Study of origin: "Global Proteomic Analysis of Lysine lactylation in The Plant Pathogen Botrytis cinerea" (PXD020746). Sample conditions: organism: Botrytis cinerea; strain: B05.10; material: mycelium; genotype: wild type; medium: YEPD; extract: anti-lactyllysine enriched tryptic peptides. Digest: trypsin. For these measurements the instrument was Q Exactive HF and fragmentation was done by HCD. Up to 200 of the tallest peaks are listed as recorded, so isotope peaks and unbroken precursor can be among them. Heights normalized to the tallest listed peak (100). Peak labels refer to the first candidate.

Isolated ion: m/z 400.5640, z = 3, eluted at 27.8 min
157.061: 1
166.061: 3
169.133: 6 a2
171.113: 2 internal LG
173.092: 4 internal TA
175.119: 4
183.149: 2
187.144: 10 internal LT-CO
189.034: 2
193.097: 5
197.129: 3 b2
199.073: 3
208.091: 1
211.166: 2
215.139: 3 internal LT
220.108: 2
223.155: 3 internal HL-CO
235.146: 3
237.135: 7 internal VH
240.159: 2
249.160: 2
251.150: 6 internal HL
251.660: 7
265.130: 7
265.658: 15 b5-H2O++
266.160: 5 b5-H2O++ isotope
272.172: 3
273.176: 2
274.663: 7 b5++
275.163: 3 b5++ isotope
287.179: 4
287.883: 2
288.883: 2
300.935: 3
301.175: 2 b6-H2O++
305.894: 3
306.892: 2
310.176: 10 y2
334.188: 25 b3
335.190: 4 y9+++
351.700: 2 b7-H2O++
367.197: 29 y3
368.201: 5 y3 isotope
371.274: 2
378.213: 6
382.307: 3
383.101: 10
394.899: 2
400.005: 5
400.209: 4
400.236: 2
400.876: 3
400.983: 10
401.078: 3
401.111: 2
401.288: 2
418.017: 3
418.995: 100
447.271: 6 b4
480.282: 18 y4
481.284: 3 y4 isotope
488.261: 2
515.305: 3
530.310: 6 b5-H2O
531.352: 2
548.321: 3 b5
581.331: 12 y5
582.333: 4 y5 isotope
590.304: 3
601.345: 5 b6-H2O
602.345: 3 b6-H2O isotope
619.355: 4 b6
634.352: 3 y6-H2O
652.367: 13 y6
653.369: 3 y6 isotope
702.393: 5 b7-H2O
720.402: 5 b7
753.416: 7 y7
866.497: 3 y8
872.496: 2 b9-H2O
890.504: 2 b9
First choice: PVHLTATLGYK
Match confidence: 0.99
Mods: none | Theoretical neutral mass: 1198.6710 Da | Precursor mass error: -0.7 ppm | Bond coverage: 8 of 10 | Measured neutral mass: 1198.670 Da